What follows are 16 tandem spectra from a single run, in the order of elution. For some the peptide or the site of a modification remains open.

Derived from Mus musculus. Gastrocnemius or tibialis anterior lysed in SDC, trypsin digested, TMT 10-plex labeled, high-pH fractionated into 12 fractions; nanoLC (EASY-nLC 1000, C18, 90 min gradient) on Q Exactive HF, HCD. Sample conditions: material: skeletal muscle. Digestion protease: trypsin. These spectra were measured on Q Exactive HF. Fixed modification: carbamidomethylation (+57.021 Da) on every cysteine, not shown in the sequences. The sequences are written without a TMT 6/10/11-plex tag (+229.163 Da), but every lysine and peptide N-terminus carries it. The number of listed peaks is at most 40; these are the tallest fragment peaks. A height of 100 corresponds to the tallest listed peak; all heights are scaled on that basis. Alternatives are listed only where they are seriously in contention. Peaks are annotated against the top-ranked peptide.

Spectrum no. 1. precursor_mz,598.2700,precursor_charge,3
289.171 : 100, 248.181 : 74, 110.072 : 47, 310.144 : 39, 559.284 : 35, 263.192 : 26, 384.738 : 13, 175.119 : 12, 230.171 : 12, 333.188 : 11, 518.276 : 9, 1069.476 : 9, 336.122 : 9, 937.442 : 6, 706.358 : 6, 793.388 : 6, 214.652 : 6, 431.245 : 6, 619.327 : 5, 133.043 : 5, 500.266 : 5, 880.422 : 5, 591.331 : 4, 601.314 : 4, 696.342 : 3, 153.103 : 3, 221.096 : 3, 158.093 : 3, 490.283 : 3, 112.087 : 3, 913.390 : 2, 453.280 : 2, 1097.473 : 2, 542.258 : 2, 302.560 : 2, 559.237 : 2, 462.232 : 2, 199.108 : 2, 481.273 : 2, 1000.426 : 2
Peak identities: 175.12 [y_1 +R]; 333.19 [y_3 +GT]; 462.23 [y_4 +E]; 559.28 [y_5 +P]; 696.34 [y_6 +H]; 913.39 [y_8 +GC]; 1000.43 [y_9 +S]; 431.25 [b_3 +GSG]; 518.28 [b_4 +S]; 619.33 [b_5 +T]; 706.36 [b_6 +S]; 793.39 [b_7 +S]; 880.42 [b_8 +S]; 937.44 [b_9 +G]; 1097.47 [b_10 +C]; 158.09 [y_1-NH3]; 542.26 [y_5-NH3]; 500.27 [b_4-H2O]; 601.31 [b_5-H2O]; 490.28 [a_4]; 591.33 [a_5]; 1069.48 [a_10]; 110.07 [imm(H)]; 112.09 [imm(R-NH3)]; 133.04 [imm(C(cam))]; 230.17 [cleaved tag]
Top candidate: GSGSTSSSGCHPEGTR, 90%
Mods: only the fixed ones
Precursor mass error: -7.1 ppm
Intensity explained: 42%
From protein: SRSF protein kinase 3 (Srpk3, Q9Z0G2)

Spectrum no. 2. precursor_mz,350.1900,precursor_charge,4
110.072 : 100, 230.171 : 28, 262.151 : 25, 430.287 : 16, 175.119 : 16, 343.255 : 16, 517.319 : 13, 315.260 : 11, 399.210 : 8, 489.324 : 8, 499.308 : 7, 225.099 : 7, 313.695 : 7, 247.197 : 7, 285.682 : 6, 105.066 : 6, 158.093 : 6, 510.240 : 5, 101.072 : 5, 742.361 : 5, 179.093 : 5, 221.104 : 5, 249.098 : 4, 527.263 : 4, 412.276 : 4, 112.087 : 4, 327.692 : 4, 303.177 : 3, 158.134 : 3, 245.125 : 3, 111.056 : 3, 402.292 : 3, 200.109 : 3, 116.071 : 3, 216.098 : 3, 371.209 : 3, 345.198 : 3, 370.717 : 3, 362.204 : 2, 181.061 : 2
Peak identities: 175.12 [y_1 +R]; 262.15 [y_2 +S]; 399.21 [y_3 +H]; 200.11 [y_3^2+]; 742.36 [y_6 +SQQ]; 343.26 [b_1 +I]; 430.29 [b_2 +S]; 517.32 [b_3 +S]; 327.69 [b_4^2+ +H]; 371.21 [b_5^2+ +S]; 158.09 [y_1-NH3]; 245.13 [y_2-NH3]; 510.24 [y_4-NH3]; 412.28 [b_2-H2O]; 499.31 [b_3-H2O]; 362.20 [b_5-H2O^2+]; 315.26 [a_1]; 402.29 [a_2]; 489.32 [a_3]; 216.10 [int SQ]; 225.10 [int SH]; 101.07 [imm(Q)]; 110.07 [imm(H)]; 112.09 [imm(R-NH3)]; 230.17 [cleaved tag]
Top candidate: ISSHSQQHSR via the M+2 peak, 99%
Mods: only the fixed ones
Intensity explained: 83%

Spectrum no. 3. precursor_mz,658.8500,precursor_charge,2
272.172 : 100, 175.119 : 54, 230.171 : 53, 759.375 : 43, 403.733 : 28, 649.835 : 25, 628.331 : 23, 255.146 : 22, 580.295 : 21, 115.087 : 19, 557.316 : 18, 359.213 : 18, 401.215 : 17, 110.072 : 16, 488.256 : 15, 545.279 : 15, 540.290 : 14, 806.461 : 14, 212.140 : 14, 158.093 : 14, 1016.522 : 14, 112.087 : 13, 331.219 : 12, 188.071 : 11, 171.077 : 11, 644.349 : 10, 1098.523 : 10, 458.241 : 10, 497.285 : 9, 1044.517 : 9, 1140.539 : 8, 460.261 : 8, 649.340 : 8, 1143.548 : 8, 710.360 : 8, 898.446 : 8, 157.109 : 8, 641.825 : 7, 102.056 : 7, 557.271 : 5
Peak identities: 175.12 [y_1 +R]; 272.17 [y_2 +P]; 401.22 [y_3 +E]; 557.32 [y_4 +R]; 359.21 [b_1 +E]; 488.26 [b_2 +E]; 545.28 [b_3 +G]; 644.35 [b_4 +V]; 759.38 [b_5 +D]; 458.24 [b_6^2+ +R]; 1044.52 [b_7 +E]; 157.11 [y_1-H2O]; 158.09 [y_1-NH3]; 255.15 [y_2-NH3]; 540.29 [y_4-NH3]; 898.45 [b_6-NH3]; 331.22 [a_1]; 460.26 [a_2]; 1016.52 [a_7]; 649.34 [prec-H2O^2+]; 649.84 [prec-NH3^2+]; 102.06 [imm(E)]; 112.09 [imm(R-NH3)]; 230.17 [cleaved tag]
Top candidate: EEGVDREPR via the M+1 peak, 99%
Mods: only the fixed ones
Intensity explained: 71%
From protein: Uncharacterized protein C4orf54 homolog (E0CYV9)

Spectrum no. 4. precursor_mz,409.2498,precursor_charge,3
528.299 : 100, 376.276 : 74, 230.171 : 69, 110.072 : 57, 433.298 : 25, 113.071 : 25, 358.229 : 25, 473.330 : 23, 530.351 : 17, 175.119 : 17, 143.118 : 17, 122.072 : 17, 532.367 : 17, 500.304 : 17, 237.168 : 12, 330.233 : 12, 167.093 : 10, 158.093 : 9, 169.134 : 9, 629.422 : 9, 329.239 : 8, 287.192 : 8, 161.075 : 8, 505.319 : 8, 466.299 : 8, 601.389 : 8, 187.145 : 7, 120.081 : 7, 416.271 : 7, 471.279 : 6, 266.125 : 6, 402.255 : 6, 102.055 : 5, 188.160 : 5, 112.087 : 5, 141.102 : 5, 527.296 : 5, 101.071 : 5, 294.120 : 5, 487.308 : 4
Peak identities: 376.28 [y_1 +K]; 473.33 [y_2 +P]; 237.17 [y_2^2+]; 530.35 [y_3 +G]; 601.39 [y_4 +A]; 287.19 [b_1 +G]; 358.23 [b_2 +A]; 471.28 [b_3 +P(+15.99)]; 528.30 [b_4 +G]; 330.23 [a_2]; 500.30 [a_4]; 230.17 [cleaved tag]
Top candidate: GAP(+15.99)GPAGPK, 90%
Mods: oxidation on P3
Precursor mass error: +3.5 ppm
Intensity explained: 54%
From protein: Collagen alpha-1(I) chain (Col1a1, P11087)

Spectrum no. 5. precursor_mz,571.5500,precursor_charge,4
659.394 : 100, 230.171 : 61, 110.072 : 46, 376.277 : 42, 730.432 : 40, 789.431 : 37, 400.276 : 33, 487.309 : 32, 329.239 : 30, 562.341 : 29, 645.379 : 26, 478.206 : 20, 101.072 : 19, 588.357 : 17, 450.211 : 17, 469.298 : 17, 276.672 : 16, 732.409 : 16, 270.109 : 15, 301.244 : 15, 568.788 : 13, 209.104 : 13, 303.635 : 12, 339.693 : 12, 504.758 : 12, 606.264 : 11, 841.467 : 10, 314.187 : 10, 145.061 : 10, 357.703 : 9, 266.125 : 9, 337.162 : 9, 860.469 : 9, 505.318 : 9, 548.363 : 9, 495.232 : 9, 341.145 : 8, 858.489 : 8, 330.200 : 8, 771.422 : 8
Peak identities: 376.28 [y_1 +K]; 505.32 [y_2 +E]; 562.34 [y_3 +G]; 659.39 [y_4 +P]; 330.20 [y_4^2+]; 730.43 [y_5 +A]; 858.49 [y_6 +Q]; 329.24 [b_1 +V]; 400.28 [b_2 +A]; 487.31 [b_3 +S]; 588.36 [b_4 +T]; 645.38 [b_5 +G]; 732.41 [b_6 +S]; 789.43 [b_7 +G]; 860.47 [b_8 +A]; 841.47 [y_6-NH3]; 469.30 [b_3-H2O]; 771.42 [b_7-H2O]; 301.24 [a_1]; 145.06 [int GS]; 209.10 [int AH]; 266.13 [int HQ]; 270.11 [int PGD]; 337.16 [int AHQ]; 341.15 [int PGDA]; 478.21 [int PGDAH]; 606.26 [int PGDAHQ]; 101.07 [imm(Q)]; 110.07 [imm(H)]; 230.17 [cleaved tag]
Top candidate: VASTGSGASPGDAHQAPGEK via the M+1 peak, 98%
Mods: only the fixed ones
Intensity explained: 86%
From protein: Synemin (Synm, Q70IV5)

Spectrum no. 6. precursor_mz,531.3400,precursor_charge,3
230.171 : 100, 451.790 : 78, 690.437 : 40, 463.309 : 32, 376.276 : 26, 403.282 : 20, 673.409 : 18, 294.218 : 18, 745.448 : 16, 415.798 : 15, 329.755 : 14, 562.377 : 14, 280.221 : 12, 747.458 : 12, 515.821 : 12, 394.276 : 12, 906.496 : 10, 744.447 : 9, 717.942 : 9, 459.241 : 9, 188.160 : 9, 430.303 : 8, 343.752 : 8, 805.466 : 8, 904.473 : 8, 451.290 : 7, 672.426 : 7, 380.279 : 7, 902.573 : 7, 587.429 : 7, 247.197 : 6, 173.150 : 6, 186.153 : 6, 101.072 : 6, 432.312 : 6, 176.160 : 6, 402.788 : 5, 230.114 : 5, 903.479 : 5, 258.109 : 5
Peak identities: 376.28 [y_1 +K]; 463.31 [y_2 +S]; 562.38 [y_3 +V]; 690.44 [y_4 +Q]; 805.47 [y_5 +N(+0.98)]; 587.43 [b_1 +K]; 294.22 [b_1^2+]; 343.75 [b_2^2+ +V]; 394.28 [b_3^2+ +T]; 902.57 [b_4 +N(+0.98)]; 451.79 [b_4^2+]; 515.82 [b_5^2+ +Q]; 672.43 [y_4-H2O]; 673.41 [y_4-NH3]; 101.07 [imm(Q)]; 230.17 [cleaved tag]
Top candidate: KVTN(+0.98)QVSK, 99%
Mods: deamidation on N4
Precursor mass error: +4.3 ppm
Intensity explained: 65%

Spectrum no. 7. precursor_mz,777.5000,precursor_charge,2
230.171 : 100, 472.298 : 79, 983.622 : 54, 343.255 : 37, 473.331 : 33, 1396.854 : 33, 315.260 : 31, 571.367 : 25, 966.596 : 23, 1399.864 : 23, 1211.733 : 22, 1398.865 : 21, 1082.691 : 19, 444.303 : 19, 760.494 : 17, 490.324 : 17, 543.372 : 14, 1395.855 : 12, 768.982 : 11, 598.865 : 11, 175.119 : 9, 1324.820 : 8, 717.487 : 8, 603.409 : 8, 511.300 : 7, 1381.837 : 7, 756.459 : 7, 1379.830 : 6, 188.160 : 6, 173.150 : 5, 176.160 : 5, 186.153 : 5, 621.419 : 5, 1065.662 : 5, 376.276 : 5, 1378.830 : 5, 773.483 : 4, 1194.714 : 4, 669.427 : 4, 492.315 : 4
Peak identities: 376.28 [y_1 +K]; 473.33 [y_2 +P]; 773.48 [y_5 +SGR]; 983.62 [y_7 +PI]; 492.32 [y_7^2+]; 1082.69 [y_8 +V]; 1211.73 [y_9 +E]; 343.26 [b_1 +I]; 472.30 [b_2 +E]; 571.37 [b_3 +V]; 669.43 [y_4-NH3]; 756.46 [y_5-NH3]; 966.60 [y_7-NH3]; 1065.66 [y_8-NH3]; 1194.71 [y_9-NH3]; 315.26 [a_1]; 444.30 [a_2]; 543.37 [a_3]; 768.98 [prec-NH3^2+]; 511.30 [int PISGR]; 230.17 [cleaved tag]
Top candidate: IEVPISGRPK, 99%
Mods: only the fixed ones
Precursor mass error: +9.5 ppm
Intensity explained: 71%

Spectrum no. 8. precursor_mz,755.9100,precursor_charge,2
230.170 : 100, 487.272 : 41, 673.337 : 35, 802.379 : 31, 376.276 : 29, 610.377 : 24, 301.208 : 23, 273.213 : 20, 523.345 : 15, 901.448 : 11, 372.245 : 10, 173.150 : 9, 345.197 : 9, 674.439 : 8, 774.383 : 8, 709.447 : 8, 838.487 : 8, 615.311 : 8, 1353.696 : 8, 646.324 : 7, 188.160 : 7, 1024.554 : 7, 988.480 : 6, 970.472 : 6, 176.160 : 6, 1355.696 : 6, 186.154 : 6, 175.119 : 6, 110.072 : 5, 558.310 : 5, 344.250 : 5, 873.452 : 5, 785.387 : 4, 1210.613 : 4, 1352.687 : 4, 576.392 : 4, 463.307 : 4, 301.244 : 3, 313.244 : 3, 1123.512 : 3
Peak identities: 376.28 [y_1 +K]; 523.35 [y_2 +F]; 610.38 [y_3 +S]; 709.45 [y_4 +V]; 838.49 [y_5 +E]; 1024.55 [y_7 +AD]; 1210.61 [y_9 +AD]; 301.21 [b_1 +A]; 372.25 [b_2 +A]; 487.27 [b_3 +D]; 558.31 [b_4 +A]; 673.34 [b_5 +D]; 802.38 [b_6 +E]; 901.45 [b_7 +V]; 988.48 [b_8 +S]; 970.47 [b_8-H2O]; 273.21 [a_1]; 344.25 [a_2]; 774.38 [a_6]; 873.45 [a_7]; 230.17 [cleaved tag]
Top candidate: AADADEVSFK, 90%
Mods: only the fixed ones
Precursor mass error: -1.7 ppm
Intensity explained: 78%

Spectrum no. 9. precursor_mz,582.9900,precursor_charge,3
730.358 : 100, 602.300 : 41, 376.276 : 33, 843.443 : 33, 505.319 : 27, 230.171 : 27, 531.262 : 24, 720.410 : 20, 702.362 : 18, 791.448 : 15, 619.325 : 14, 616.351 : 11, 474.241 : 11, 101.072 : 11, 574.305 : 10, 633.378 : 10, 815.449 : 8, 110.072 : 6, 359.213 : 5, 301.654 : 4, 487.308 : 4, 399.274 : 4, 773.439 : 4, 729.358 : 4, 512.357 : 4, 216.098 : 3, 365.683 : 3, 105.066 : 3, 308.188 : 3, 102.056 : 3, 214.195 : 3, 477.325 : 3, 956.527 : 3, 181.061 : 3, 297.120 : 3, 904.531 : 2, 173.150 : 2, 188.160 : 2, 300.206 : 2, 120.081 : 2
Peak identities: 376.28 [y_1 +K]; 505.32 [y_2 +E]; 633.38 [y_3 +Q]; 720.41 [y_4 +S]; 791.45 [y_5 +A]; 904.53 [y_6 +L]; 359.21 [b_1 +E]; 474.24 [b_2 +D]; 531.26 [b_3 +G]; 602.30 [b_4 +A]; 730.36 [b_5 +Q]; 843.44 [b_6 +L]; 956.53 [b_7 +L]; 487.31 [y_2-H2O]; 616.35 [y_3-NH3]; 308.19 [y_3-H2O^2+]; 773.44 [y_5-H2O]; 574.31 [a_4]; 702.36 [a_5]; 815.45 [a_6]; 216.10 [int SQ]; 101.07 [imm(Q)]; 102.06 [imm(E)]; 230.17 [cleaved tag]
Top candidate: EDGAQLLASQEK, 90%
Mods: only the fixed ones
Precursor mass error: -4.8 ppm
Intensity explained: 87%
From protein: Large ribosomal subunit protein mL65 (Mrps30, Q9D0G0)

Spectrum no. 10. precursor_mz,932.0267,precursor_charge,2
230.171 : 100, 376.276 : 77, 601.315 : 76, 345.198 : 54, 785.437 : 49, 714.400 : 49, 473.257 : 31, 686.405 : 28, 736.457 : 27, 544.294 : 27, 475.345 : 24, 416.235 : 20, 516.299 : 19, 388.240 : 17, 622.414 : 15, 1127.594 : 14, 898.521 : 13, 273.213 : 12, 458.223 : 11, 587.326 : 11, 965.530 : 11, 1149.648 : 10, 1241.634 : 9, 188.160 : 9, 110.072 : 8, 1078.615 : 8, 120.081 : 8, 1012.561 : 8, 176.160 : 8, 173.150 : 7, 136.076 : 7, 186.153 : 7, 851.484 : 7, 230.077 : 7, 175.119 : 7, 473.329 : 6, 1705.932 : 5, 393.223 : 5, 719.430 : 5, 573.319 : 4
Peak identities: 376.28 [y_1 +K]; 475.35 [y_2 +V]; 622.41 [y_3 +F]; 736.46 [y_4 +N]; 851.48 [y_5 +D]; 965.53 [y_6 +N]; 1078.62 [y_7 +L]; 1149.65 [y_8 +A]; 345.20 [b_1 +D]; 416.24 [b_2 +A]; 473.26 [b_3 +G]; 544.29 [b_4 +A]; 601.32 [b_5 +G]; 714.40 [b_6 +I]; 785.44 [b_7 +A]; 898.52 [b_8 +L]; 1012.56 [b_9 +N]; 1127.59 [b_10 +D]; 1241.63 [b_11 +N]; 719.43 [y_4-NH3]; 388.24 [a_2]; 516.30 [a_4]; 573.32 [a_5]; 686.41 [a_6]; 230.08 [int ND]; 120.08 [imm(F)]; 230.17 [cleaved tag]
Top candidate: DAGAGIALNDNFVK, 99%
Mods: only the fixed ones
Precursor mass error: +4.6 ppm
Intensity explained: 88%

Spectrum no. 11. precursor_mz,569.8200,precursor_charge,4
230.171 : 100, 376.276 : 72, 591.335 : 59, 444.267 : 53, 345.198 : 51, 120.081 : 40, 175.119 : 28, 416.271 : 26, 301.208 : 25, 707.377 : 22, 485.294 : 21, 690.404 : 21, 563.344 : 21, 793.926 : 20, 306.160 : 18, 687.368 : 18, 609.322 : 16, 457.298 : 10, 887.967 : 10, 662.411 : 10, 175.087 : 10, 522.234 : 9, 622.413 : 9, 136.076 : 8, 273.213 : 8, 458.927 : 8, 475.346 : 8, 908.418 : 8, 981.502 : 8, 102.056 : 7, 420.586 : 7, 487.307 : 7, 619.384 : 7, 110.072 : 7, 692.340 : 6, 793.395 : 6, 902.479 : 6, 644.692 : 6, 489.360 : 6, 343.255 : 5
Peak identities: 376.28 [y_1 +K]; 475.35 [y_2 +V]; 622.41 [y_3 +F]; 420.59 [y_6^3+ +KEE(+21.98)]; 458.93 [y_7^3+ +D]; 793.93 [y_9^2+ +PD]; 644.69 [y_12^3+ +VFV]; 345.20 [b_1 +D]; 444.27 [b_2 +V]; 591.34 [b_3 +F]; 690.40 [b_4 +V]; 902.48 [b_6 +PD]; 416.27 [a_2]; 563.34 [a_3]; 662.41 [a_4]; 487.31 [int KE]; 102.06 [imm(E)]; 120.08 [imm(F)]; 230.17 [cleaved tag]
Top candidate: DVFVPDDKEEFVK with a sodium ion in place of a proton (+21.982 Da); the site is not settled, 90%
From protein: Myosin-7 (Myh7, Q91Z83)

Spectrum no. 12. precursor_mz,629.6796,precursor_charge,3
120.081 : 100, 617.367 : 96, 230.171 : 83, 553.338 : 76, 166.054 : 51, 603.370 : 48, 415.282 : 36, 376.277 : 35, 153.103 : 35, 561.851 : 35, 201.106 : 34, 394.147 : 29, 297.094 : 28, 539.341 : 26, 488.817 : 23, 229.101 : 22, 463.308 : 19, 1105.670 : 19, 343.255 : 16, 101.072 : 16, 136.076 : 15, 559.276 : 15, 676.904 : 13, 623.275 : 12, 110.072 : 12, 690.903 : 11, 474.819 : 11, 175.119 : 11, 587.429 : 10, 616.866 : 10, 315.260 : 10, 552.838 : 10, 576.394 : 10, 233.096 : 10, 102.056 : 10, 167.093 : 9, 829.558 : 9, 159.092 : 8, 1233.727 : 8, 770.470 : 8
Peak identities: 166.05 [y_1 +M(+15.99)]; 297.09 [y_2 +M]; 394.15 [y_3 +P]; 587.43 [b_1 +K]; 829.56 [b_3 +IE]; 415.28 [b_3^2+]; 488.82 [b_4^2+ +F]; 1105.67 [b_5 +E]; 553.34 [b_5^2+]; 1233.73 [b_6 +Q]; 617.37 [b_6^2+]; 690.90 [b_7^2+ +F]; 233.10 [y_2-CH4SO]; 201.11 [int PM-CO]; 229.10 [int PM]; 101.07 [imm(Q)]; 102.06 [imm(E)]; 120.08 [imm(F)]; 230.17 [cleaved tag]
Top candidate: KIEFEQFLPMM(+15.99), 95%
Mods: oxidation on M11
Precursor mass error: +4.3 ppm
Intensity explained: 65%
From protein: Myosin light chain 1/3, skeletal muscle isoform (Myl1, P05977)

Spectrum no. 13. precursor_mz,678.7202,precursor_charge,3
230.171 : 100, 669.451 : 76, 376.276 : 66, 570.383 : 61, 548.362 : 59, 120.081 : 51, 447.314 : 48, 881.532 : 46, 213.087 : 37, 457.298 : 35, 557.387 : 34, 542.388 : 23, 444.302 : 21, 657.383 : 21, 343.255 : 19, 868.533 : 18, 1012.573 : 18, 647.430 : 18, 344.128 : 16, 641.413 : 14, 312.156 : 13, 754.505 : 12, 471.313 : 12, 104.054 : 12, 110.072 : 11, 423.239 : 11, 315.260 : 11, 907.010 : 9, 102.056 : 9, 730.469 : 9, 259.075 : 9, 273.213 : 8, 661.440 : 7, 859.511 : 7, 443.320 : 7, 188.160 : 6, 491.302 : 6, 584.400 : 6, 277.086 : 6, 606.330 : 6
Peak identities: 376.28 [y_1 +K]; 447.31 [y_2 +A]; 548.36 [y_3 +T]; 647.43 [y_4 +V]; 343.26 [b_1 +I]; 457.30 [b_2 +N]; 570.38 [b_3 +I]; 669.45 [b_4 +V]; 881.53 [b_6 +PD]; 1012.57 [b_7 +M]; 730.47 [y_5-CH4SO]; 859.51 [y_6-CH4SO]; 315.26 [a_1]; 542.39 [a_3]; 657.38 [prec-CH4SO^3+]; 213.09 [int PD]; 259.08 [int EM(+15.99)-H2O]; 277.09 [int EM(+15.99)]; 312.16 [int VPD]; 344.13 [int PDM]; 102.06 [imm(E)]; 104.05 [imm(M)]; 230.17 [cleaved tag]
Top candidate: INIVPDMVEM(+15.99)VTAK, 98%
Mods: oxidation on M10
Precursor mass error: +4.0 ppm
Intensity explained: 75%
From protein: Nebulin (Neb, A0A571BF58)

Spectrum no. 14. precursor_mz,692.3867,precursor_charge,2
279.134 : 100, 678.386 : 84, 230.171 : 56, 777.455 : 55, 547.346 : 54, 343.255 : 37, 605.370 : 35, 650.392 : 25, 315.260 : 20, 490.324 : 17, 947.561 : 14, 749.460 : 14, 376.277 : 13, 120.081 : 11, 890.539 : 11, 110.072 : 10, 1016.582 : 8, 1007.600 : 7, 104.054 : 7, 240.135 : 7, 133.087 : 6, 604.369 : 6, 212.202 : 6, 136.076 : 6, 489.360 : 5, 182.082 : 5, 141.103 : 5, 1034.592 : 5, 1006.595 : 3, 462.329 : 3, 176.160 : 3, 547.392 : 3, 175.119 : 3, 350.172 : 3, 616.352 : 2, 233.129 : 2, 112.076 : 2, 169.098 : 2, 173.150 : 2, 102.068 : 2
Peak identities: 182.08 [y_1 +Y]; 279.13 [y_2 +P]; 350.17 [y_3 +A]; 343.26 [b_1 +L]; 490.32 [b_2 +F]; 547.35 [b_3 +G]; 678.39 [b_4 +M]; 777.46 [b_5 +V]; 890.54 [b_6 +L]; 947.56 [b_7 +G]; 1034.59 [b_8 +S]; 1016.58 [b_8-H2O]; 315.26 [a_1]; 462.33 [a_2]; 650.39 [a_4]; 749.46 [a_5]; 1006.60 [a_8]; 141.10 [int AP-CO]; 169.10 [int AP]; 104.05 [imm(M)]; 120.08 [imm(F)]; 136.08 [imm(Y)]; 230.17 [cleaved tag]
Top candidate: LFGMVLGSAPY, 99%
Mods: only the fixed ones
Precursor mass error: +8.5 ppm
Intensity explained: 83%
From protein: MICOS complex subunit Mic60 (Immt, Q8CAQ8)

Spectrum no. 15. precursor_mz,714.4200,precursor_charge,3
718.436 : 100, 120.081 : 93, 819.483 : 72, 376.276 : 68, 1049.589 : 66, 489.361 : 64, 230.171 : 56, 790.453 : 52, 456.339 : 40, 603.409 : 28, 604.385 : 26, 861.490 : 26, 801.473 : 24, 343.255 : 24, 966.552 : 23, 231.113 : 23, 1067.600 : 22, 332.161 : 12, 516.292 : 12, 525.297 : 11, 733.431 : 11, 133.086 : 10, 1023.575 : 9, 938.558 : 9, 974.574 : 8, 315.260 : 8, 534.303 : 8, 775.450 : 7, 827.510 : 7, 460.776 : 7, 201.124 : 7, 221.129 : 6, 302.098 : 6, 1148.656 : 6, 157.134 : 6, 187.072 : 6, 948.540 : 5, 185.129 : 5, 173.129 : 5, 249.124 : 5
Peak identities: 718.44 [y_4]; 819.48 [y_5 +T]; 460.78 [y_6^2+ +T]; 1049.59 [y_7 +E]; 525.30 [y_7^2+]; 516.29 [b_3 +SAQ]; 801.47 [y_5-H2O]; 974.57 [b_12-H2O^2+]; 187.07 [int EG]; 120.08 [imm(F)]; 230.17 [cleaved tag]
Top candidate: SAQKAFETTEGKR via the M+1 peak, 40%; or other, 60%

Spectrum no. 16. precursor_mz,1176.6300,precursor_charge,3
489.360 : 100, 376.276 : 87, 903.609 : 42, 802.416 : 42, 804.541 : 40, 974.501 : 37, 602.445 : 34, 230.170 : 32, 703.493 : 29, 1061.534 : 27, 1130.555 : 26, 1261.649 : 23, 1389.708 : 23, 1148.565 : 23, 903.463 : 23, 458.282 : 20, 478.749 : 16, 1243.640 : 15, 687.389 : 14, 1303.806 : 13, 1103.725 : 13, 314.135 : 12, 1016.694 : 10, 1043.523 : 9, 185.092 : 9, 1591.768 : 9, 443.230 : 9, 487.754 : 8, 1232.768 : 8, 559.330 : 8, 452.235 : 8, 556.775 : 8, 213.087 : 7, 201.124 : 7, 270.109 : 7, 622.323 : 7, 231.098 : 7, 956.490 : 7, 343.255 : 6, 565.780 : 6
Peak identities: 376.28 [y_1 +K]; 489.36 [y_2 +L]; 602.45 [y_3 +I]; 703.49 [y_4 +T]; 804.54 [y_5 +T]; 903.61 [y_6 +V]; 1016.69 [y_7 +I]; 1103.73 [y_8 +S]; 1232.77 [y_9 +E]; 1303.81 [y_10 +A]; 343.26 [b_1 +L]; 458.28 [b_2 +D]; 559.33 [b_3 +T]; 687.39 [b_4 +Q]; 802.42 [b_5 +D]; 903.46 [b_6 +T]; 974.50 [b_7 +A]; 1061.53 [b_8 +S]; 1148.57 [b_9 +S]; 1261.65 [b_10 +L]; 1389.71 [b_11 +Q]; 1591.77 [b_13 +SD]; 956.49 [b_7-H2O]; 1043.52 [b_8-H2O]; 1130.56 [b_9-H2O]; 1243.64 [b_10-H2O]; 201.12 [int SL]; 213.09 [int TE-H2O]; 231.10 [int TE]; 230.17 [cleaved tag]
Top candidate: LDTQDTASSLQSDSTTETIAESIVTTILK via the M+1 peak, 99%
Mods: only the fixed ones
Intensity explained: 89%
From protein: Synemin (Synm, Q70IV5)